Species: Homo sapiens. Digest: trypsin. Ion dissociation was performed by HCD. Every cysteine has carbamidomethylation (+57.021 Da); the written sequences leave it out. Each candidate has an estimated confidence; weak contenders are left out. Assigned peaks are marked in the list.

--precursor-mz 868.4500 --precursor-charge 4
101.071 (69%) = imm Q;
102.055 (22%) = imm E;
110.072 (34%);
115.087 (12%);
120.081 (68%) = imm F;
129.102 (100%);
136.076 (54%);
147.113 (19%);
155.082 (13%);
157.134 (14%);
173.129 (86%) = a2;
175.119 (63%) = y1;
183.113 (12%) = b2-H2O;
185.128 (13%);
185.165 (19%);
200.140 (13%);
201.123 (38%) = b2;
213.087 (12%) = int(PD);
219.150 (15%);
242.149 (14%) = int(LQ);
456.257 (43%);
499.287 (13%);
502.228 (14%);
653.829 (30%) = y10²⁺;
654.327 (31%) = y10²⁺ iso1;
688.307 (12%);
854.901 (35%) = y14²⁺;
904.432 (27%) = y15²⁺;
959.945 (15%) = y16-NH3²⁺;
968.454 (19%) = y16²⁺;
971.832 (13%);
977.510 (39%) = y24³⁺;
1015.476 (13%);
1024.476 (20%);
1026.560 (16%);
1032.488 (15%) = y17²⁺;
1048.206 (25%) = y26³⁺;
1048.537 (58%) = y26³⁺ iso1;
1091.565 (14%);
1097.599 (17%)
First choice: SLQPDKRLENLLQQVSAEDFEKQNEEARR
Chance of being right: 0.90
PTMs: none | Chemical formula: C146H240N46O52 | Precursor mass error: +4.6 ppm | Taxon: Homo sapiens | Precursor neutral mass: 3469.771 Da